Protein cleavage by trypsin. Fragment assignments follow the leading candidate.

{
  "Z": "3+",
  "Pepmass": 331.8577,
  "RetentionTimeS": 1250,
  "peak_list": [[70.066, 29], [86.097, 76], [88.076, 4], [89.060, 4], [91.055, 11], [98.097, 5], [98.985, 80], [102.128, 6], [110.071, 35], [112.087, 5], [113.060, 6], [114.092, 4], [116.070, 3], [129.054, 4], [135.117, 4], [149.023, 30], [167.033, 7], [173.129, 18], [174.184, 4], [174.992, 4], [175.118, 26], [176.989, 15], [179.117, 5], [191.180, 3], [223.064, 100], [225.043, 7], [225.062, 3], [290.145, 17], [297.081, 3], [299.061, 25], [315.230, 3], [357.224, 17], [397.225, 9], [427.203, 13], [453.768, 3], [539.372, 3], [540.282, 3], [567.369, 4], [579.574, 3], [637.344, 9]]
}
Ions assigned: 175.12 (y1 +R) | 290.15 (y2 +D) | 427.20 (y3 +H) | 540.28 (y4 +L) | 637.34 (y5 +P) | 397.23 (y6^2 +R) | 453.77 (y7^2 +I) | 357.22 (b3 +SIR) | 179.12 (b3^2) | 567.37 (b5 +PL) | 173.13 (a2) | 70.07 (imm(P)) | 86.10 (imm(L/I)) | 110.07 (imm(H)) | 112.09 (imm(R-17))
Possible peptides:
  SIRPLHDR - 0.99
Calculated monoisotopic mass: 992.5516 Da | Cleavages seen: 7 of 7 | Stretches of unproven order: none